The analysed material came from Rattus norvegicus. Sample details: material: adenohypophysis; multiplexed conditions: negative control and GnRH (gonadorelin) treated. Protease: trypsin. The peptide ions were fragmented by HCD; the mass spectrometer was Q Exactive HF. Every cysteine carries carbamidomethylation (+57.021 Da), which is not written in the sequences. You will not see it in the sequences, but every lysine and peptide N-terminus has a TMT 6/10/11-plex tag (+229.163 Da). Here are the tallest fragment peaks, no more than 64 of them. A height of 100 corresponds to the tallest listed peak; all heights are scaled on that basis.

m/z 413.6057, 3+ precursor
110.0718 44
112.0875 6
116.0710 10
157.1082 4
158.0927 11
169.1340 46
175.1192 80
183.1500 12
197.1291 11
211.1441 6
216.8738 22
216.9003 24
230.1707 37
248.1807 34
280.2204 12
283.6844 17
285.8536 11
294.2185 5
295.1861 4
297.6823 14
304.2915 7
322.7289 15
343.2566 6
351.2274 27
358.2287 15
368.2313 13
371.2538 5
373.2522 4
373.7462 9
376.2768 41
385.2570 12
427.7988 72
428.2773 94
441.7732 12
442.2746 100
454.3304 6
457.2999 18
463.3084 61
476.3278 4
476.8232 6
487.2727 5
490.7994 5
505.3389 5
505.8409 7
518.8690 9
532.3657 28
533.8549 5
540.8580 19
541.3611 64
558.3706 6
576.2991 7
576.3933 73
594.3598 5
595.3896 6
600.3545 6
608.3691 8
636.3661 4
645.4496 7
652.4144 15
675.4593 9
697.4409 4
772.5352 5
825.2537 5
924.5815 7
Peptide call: QVHLGVK (high)
Molecular formula: C51[13C]8H101N13[15N]2O13; Error: +3.3 ppm; Intensity explained: 17%; Cleavages seen: 5 of 6; Organism: Rattus norvegicus; Observed mass: 1237.795 Da; Order not fixed by the main ion series: G5-V6
Peak annotations:
110.07,imm H
230.17,intact tag
297.68,b3++
358.23,b1+
376.28,y1+
457.30,b2+
532.37,y3+
594.36,b3+
645.45,y4+